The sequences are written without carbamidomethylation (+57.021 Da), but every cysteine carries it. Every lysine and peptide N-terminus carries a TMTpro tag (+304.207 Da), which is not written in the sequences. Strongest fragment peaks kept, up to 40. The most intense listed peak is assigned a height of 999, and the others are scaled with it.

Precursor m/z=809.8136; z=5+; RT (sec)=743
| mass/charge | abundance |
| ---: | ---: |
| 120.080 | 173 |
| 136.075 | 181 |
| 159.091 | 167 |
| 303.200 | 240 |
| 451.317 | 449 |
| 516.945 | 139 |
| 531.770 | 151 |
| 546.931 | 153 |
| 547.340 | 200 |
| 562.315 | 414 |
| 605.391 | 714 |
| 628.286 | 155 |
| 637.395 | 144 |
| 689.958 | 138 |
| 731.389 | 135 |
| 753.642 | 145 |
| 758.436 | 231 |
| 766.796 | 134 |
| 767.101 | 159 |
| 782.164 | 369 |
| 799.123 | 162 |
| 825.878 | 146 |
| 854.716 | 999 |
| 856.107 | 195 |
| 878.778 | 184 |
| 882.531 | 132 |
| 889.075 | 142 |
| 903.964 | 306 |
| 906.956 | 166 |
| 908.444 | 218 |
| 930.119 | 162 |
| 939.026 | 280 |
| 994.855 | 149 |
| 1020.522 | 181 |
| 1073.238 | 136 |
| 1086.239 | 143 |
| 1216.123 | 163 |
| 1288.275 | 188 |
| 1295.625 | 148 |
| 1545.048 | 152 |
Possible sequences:
- QEPVQFGEIGGHTQINYVQWYECGTTIPGK, probability 60%
Measured neutral mass: 4044.032 Da
Peak annotations: {"y3": 605.391, "y1": 451.317, "b2": 562.315, "y3(2+)": 303.200, "b4": 758.436, "b16(2+)": 1020.522, "Imm-Y": 136.075, "Imm-F": 120.080, "Imm-W": 159.091, "b14(2+)": 906.956}

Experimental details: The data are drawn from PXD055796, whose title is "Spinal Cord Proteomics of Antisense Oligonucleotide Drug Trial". Organism of origin: Homo sapiens. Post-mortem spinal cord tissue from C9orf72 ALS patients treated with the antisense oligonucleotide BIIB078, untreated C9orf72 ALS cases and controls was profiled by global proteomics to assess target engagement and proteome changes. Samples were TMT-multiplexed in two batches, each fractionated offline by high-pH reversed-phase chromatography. Conditions of this sample: run type: fraction series; material: spinal cord tissue; extract: high-pH reversed-phase peptide fraction; fraction: 86. The peptides result from digestion with trypsin. The spectra come from Orbitrap Astral, and fragmentation was by HCD.